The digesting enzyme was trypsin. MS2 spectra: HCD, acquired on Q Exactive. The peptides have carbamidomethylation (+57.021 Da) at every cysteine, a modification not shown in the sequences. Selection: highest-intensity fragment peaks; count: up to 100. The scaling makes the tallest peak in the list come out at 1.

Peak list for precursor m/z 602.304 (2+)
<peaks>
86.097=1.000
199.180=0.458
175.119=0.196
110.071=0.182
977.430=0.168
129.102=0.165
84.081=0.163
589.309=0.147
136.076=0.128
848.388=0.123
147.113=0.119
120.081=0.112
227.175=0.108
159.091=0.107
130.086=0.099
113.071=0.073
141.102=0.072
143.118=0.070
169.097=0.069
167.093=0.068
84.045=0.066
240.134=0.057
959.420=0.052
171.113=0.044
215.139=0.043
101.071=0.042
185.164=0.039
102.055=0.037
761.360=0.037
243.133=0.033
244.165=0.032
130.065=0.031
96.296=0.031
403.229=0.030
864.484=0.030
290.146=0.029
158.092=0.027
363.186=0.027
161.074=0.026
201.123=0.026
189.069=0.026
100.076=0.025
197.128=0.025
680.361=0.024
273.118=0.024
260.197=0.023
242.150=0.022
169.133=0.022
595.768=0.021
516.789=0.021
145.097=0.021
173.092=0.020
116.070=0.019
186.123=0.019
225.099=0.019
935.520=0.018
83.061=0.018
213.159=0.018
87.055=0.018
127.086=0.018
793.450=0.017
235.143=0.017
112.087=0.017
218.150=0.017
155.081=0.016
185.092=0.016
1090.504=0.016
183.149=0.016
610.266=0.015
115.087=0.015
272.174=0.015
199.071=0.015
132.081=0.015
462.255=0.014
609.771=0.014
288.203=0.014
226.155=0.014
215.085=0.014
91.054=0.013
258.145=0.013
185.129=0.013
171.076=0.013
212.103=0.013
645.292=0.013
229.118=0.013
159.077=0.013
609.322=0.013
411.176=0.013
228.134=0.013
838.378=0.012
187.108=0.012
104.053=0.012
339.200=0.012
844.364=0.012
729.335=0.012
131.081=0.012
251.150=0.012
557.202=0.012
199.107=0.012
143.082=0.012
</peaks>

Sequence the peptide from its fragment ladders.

The precursor has m/z 602.304 and charge 2+, which gives a neutral mass of 1202.593 Da.

y ions read from the C-terminal end; the starting point is water plus a proton (19.018):
y1 175.119: +156.101 = R
y2 290.146: +115.027 = D
y3 403.229: +113.083 = L/I
y4 589.309: +186.080 = W
y6 761.360: +172.051 = a gap that may be D + G (this step gives no order)
y7 848.388: +87.028 = S
y8 977.430: +129.042 = E
Beyond the last y ion, up to the whole peptide (MH+): 226.17 = tentatively L/I + L/I

Putting the steps together: [226.17 Da]ES[172.051 Da]WLDR. This is not a full sequence. Each L may be isoleucine.

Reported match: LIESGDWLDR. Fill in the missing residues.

226.17 = LI (calculated 226.168)
172.051 = GD (calculated 172.048)
The whole peptide comes to 1202.593 Da, against 1202.593 measured.

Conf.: 0.99
Interpreted peaks: 84.045 [imm. E-H2O]; 86.097 [imm. L/I]; 102.055 [imm. E]; 112.087 [imm. R-NH3]; 158.092 [y1-NH3]; 159.091 [imm. W]; 175.119 [y1]; 199.180 [a2]; 201.123 [internal LD-CO]; 215.139 [internal IE-CO]; 227.175 [b2]; 229.118 [internal LD]; 243.133 [internal IE]; 273.118 [y2-NH3]; 290.146 [y2]; 403.229 [y3]; 589.309 [y4]; 761.360 [y6]; 848.388 [y7]; 959.420 [y8-H2O]; 977.430 [y8]